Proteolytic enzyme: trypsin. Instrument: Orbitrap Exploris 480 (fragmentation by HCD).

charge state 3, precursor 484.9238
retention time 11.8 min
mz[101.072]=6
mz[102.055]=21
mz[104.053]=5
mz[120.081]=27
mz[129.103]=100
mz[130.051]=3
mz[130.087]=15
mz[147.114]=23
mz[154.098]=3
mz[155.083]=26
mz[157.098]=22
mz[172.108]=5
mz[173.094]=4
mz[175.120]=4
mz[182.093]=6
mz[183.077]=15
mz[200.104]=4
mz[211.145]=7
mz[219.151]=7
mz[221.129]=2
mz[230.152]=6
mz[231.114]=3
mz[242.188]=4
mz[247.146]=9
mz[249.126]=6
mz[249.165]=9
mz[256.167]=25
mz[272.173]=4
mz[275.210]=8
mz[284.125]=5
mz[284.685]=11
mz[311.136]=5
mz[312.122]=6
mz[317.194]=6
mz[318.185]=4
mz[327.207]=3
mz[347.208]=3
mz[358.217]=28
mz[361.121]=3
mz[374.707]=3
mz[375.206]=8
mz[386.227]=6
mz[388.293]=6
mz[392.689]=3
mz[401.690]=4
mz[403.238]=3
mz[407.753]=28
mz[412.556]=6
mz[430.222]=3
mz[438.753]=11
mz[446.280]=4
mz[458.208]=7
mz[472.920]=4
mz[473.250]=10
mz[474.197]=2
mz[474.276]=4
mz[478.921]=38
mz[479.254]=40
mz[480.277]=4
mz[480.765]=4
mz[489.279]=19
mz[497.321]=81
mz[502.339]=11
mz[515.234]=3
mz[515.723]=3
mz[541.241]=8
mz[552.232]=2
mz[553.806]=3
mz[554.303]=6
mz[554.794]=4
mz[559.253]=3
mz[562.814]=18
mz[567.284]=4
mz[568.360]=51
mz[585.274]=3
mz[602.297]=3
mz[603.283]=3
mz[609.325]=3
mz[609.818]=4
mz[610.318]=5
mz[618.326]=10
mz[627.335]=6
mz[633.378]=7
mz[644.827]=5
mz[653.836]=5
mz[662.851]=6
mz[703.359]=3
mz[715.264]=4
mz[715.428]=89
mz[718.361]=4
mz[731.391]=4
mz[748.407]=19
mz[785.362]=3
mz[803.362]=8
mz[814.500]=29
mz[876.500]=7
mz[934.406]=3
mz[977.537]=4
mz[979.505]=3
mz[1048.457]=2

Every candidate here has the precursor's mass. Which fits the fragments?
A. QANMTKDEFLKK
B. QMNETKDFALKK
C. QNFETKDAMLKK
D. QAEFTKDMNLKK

D: QAEFTKDMNLKK. Ion matches (b and y): 7 for A, 5 for B, 5 for C and 16 for D.

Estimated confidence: 99%
Fragment ions: y1-18 (129.103); precursor-17(3+) (479.254); precursor-18(3+) (478.921); Imm-F (120.081); y1 (147.114); Imm-E (102.055); y8(2+) (489.279); y6 (748.407); y9(2+) (562.814); y1-17 (130.087); b2-17 (183.077); y4 (502.339); y7(2+) (438.753); y10-18(2+) (618.326); y2 (275.210); b7-17 (803.362); y5 (633.378); b4-18 (458.208); y7 (876.500); y11(2+) (662.851); a1 (101.072); b3-17 (312.122); b2-18 (182.093); y9-17(2+) (554.303); y5(2+) (317.194); y10(2+) (627.335); y3 (388.293); b3-18 (311.136); Imm-M (104.053); b11(2+) (653.836); a2 (172.108); b11-18(2+) (644.827); b2 (200.104); b7-18(2+) (401.690); y8-17(2+) (480.765); y8-18(2+) (480.277); y6(2+) (374.707); b5-18 (559.253); int. DMN (361.121); y9-18(2+) (553.806); b8-17 (934.406); b9-17 (1048.457)